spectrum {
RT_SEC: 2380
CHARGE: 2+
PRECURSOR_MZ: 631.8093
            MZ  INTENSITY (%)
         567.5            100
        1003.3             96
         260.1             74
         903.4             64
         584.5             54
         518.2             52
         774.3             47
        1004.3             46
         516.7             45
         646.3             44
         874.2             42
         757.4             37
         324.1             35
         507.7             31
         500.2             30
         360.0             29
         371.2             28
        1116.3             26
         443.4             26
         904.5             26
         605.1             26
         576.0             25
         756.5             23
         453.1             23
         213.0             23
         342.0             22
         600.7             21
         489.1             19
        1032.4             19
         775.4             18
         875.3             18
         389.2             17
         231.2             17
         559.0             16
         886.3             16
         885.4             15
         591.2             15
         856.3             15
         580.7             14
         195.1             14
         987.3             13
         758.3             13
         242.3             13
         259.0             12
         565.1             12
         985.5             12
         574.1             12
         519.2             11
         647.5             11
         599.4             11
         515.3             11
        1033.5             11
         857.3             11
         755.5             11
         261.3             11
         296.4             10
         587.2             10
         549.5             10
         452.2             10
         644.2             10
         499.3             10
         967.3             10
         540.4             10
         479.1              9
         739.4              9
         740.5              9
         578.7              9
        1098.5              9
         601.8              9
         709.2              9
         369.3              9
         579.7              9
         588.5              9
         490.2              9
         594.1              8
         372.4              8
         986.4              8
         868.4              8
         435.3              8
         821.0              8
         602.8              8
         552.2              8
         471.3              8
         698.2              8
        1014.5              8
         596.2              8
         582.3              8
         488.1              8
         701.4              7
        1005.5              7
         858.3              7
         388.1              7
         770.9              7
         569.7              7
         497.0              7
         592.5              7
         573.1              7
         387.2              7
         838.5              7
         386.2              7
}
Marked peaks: 260.1: y(2) +IK, 389.2: y(3) +E, 518.2: y(4) +E, 646.3: y(5) +K, 324.1: y(5)(2+), 774.3: y(6) +Q, 903.4: y(7) +E, 452.2: y(7)(2+), 1032.4: y(8) +E, 516.7: y(8)(2+), 567.5: y(9)(2+) +T, 360.0: b(3) +[Acetyl]-STE, 489.1: b(4) +E, 874.2: b(7) +QKE, 1003.3: b(8) +E, 1116.3: b(9) +I, 371.2: y(3)-18, 500.2: y(4)-18, 885.4: y(7)-18, 886.3: y(7)-17, 1014.5: y(8)-18, 213.0: b(2)-18, 342.0: b(3)-18, 856.3: b(7)-18, 1098.5: b(9)-18, 372.4: y(3)-18+i, 490.2: b(4)+i, 519.2: y(4)+i, 647.5: y(5)+i, 775.4: y(6)+i, 875.3: b(7)+i, 904.5: y(7)+i, 1004.3: b(8)+i, 1033.5: y(8)+i
Potential peptides: {"[Acetyl]-STEEQKEEIK": "secure"}
Modifications: acetylation on the N-terminus
Chemical formula: C52H87N13O23
Calculated mass: 1261.6038 Da
Backbone bonds with an ion: 9 of 9
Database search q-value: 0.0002
Protein match: La protein homolog (sla1, P87058)
Observed mass: 1261.604 Da
Stretches of unproven order: none

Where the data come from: Sample species: Schizosaccharomyces pombe OY26. The sample: strain: oy26; material: whole cell lysate; extract: in-gel digest with AspN. The protease here was Asp-N. MS instrument: LTQ Orbitrap Elite | fragmentation: CID. Fragment masses are of low resolution, good to about 0.5 m/z.